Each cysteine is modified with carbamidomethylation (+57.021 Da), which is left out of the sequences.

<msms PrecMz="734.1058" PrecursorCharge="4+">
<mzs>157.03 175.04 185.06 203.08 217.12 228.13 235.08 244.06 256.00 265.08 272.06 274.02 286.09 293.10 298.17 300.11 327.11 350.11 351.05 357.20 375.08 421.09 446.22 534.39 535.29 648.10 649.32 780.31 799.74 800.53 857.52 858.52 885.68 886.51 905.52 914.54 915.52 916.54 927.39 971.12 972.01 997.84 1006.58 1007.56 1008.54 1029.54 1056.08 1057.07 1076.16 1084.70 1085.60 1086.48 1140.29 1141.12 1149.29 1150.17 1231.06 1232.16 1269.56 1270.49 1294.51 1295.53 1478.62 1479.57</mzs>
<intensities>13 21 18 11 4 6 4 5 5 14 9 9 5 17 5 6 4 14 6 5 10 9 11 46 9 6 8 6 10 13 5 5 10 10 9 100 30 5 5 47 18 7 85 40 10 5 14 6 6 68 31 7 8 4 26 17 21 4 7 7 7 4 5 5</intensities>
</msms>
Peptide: TTDGVYEGVAIGGDR(+10)YPGSTFMDHVLR(+10)
Probability correct: 99%
Error: +0.4 ppm; Explained intensity: 58%; Protein: ATP-citrate synthase (ACLY, P53396); Protein positions: 677-703; Measured neutral mass: 2932.394 Da
Interpreted peaks:
- 175.04: a2
- 185.06: y1
- 203.08: b2
- 298.17: y2
- 300.11: b3-H2O
- 357.20: b4-H2O
- 375.08: b4
- 446.22: a5
- 534.39: y4
- 535.29: y4 13C
- 649.32: y5
- 780.31: y6
- 799.74: y13²⁺
- 857.52: y14²⁺
- 885.68: y15²⁺
- 914.54: y16²⁺
- 927.39: y7
- 971.12: y17²⁺
- 1006.58: y18²⁺
- 1056.08: y19²⁺
- 1084.70: y20²⁺
- 1149.29: y21²⁺
- 1231.06: y22²⁺
- 1269.56: y11

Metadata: Source organism: Homo sapiens. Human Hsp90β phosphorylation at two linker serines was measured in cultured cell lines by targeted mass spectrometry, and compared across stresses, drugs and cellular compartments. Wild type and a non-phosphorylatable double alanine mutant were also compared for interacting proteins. Acquisition instrument: Orbitrap Fusion. Fragment m/z values are accurate only to about 0.5.